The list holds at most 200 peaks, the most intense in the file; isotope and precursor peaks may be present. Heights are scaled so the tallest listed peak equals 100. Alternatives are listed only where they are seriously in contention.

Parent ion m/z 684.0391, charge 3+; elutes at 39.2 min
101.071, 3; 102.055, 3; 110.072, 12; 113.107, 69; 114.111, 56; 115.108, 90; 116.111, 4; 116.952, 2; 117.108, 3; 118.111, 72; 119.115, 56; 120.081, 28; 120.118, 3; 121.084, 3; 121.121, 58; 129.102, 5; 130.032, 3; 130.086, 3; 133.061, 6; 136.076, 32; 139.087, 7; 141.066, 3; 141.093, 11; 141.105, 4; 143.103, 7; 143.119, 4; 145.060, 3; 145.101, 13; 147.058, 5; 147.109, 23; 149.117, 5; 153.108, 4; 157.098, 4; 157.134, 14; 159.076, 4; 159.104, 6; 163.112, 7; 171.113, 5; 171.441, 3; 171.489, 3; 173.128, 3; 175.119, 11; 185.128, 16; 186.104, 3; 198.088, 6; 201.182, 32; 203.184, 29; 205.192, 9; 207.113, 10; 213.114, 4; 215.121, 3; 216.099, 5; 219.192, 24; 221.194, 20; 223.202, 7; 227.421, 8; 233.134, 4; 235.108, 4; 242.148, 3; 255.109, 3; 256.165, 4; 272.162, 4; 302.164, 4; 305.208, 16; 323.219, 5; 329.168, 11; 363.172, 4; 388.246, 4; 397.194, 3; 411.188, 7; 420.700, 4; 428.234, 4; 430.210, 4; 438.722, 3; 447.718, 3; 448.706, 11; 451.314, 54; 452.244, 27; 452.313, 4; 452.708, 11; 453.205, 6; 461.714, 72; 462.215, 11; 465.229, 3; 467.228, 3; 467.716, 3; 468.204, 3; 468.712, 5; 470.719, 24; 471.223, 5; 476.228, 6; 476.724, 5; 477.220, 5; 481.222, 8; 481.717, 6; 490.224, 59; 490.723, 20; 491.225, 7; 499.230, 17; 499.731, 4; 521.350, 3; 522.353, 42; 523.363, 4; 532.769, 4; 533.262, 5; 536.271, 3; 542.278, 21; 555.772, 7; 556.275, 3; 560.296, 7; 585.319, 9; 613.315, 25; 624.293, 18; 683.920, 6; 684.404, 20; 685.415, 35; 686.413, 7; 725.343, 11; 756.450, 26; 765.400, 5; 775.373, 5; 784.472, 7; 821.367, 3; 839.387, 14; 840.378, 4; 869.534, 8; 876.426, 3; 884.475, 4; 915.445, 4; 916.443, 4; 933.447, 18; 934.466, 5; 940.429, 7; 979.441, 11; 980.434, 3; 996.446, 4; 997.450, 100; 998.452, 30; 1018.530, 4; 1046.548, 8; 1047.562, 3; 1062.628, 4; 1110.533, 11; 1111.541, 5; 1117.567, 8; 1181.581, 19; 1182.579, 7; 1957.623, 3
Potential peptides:
- (itraq8)-M(ox)GDTNTGLALAYAK(itraq8) - 99%
PTMs: an iTRAQ 8-plex tag on the N-terminus, oxidation on M1 and an iTRAQ 8-plex tag on K14
Chemical formula: C75[13C]14H148N22[15N]2O28S
Calculated mass: 2049.1026 Da
Intensity explained: 48%
Bond coverage: 11 of 13
Protein: von Willebrand factor A domain-containing protein 1 (VWA1, A0A8C2RHV0)
Organism: Capra hircus
Observed mass: 2049.095 Da
Ions assigned:
* 113.107 = reporter
* 114.111 = reporter
* 115.108 = reporter
* 116.111 = reporter
* 117.108 = reporter
* 118.111 = reporter
* 119.115 = reporter
* 120.118 = reporter
* 121.121 = reporter
* 136.076 = Imm-Y
* 242.148 = GLA internal
* 256.165 = ALA internal
* 305.208 = cleaved tag
* 451.314 = y1
* 452.244 = b1
* 452.313 = y1 13C
* 522.353 = y2
* 560.296 = b3-CH4SO
* 624.293 = b3
* 725.343 = b4
* 756.450 = y4
* 821.367 = b5-H2O
* 839.387 = b5
* 869.534 = y5
* 876.426 = b6-CH4SO
* 933.447 = b7-CH4SO
* 940.429 = b6
* 979.441 = b7-H2O
* 997.450 = b7
* 998.452 = b7 13C
* 1110.533 = b8
* 1111.541 = b8 13C
* 1117.567 = b9-CH4SO
* 1181.581 = b9
* 1182.579 = b9 13C

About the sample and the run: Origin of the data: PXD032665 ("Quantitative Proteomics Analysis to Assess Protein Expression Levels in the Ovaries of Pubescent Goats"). Taxon: Capra hircus. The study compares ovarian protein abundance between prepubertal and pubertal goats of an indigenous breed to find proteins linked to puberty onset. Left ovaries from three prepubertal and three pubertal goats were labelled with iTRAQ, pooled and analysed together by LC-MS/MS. Sample details: strain: Anhui white goat; material: ovary; itraq mix: prepubertal and pubertal ovaries. The proteins had been digested by trypsin. The instrument in this experiment was Q Exactive HF.